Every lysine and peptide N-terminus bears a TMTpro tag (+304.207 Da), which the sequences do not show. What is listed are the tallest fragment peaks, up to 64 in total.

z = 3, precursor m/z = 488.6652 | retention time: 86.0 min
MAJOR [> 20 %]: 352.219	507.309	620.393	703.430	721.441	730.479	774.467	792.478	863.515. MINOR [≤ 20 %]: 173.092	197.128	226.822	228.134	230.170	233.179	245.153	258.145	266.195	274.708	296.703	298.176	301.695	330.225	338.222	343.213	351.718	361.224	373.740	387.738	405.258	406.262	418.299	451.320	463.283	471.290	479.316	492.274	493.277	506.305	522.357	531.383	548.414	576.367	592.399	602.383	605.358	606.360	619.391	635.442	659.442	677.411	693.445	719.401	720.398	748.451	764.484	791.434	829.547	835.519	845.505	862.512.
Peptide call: LLQAVLAK
Match confidence: 90%
Mods: only the fixed ones
Elemental formula: C56[13C]14H124N12[15N]4O16
Explained intensity: 13%
Backbone bonds with an ion: 7 of 7
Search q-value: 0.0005
Neutral mass: 1462.974 Da
Residues the ladder does not order: none
Marked peaks: b1 = 418.299 | y1 = 451.320 | y2 = 522.357 | b2 = 531.383 | y3 = 635.442 | b3 = 659.442 | b4 = 730.479 | b5 = 829.547

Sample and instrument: Protease: trypsin. Instrument: Orbitrap Fusion Lumos.